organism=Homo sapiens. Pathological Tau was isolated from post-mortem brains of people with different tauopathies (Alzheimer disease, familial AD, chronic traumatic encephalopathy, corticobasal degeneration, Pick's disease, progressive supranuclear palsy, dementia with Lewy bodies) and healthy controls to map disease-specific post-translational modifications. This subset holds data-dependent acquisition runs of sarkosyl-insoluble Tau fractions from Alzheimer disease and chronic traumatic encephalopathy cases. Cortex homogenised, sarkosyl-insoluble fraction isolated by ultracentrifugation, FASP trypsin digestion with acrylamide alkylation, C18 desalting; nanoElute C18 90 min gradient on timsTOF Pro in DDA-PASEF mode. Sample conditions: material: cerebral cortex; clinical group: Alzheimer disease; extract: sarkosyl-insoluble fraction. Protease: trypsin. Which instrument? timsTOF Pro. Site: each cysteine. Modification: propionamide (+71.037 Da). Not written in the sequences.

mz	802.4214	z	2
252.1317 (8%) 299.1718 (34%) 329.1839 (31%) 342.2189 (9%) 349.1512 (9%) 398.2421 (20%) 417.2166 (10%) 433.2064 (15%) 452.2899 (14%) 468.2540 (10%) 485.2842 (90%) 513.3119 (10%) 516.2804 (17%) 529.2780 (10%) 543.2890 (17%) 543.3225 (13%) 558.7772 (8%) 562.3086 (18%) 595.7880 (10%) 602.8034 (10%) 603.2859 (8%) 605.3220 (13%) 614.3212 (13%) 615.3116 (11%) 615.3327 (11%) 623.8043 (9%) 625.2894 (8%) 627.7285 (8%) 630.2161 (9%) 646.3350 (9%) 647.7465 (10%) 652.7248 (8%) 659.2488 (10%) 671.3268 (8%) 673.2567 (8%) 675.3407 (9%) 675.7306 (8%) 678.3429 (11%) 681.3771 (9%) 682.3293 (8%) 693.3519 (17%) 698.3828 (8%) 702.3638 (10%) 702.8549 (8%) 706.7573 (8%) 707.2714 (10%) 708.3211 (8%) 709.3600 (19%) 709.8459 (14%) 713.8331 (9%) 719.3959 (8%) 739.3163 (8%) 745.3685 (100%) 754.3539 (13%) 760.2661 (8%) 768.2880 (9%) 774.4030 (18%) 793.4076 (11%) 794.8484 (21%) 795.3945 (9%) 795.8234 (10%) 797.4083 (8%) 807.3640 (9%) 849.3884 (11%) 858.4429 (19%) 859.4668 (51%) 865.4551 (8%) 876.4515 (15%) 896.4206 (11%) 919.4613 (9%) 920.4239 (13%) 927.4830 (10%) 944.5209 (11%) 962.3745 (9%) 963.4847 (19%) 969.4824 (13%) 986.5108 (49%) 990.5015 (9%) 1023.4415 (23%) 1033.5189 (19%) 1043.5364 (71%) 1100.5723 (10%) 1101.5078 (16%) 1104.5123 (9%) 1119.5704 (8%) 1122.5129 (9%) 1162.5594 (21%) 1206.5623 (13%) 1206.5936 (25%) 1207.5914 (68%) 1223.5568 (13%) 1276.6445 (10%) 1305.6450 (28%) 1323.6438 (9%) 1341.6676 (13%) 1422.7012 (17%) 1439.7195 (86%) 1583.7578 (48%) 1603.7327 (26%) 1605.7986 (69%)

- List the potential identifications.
  GQLVYGQLMEPVNR - 99%

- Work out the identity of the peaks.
  745.3685  y(6)
485.2842  y(4)
1043.5364  y(9)
859.4668  b(8)
986.5108  y(8)
299.1718  b(3)
1305.6450  y(11)
1206.5936  y(10)
398.2421  b(4)
858.4429  y(7)
543.2890  b(5)-18
614.3212  y(5)
969.4824  y(8)-17
793.4076  prec-18(2+)
468.2540  y(4)-17
990.5015  b(9)
349.1512  internal YGQ
1119.5704  b(10)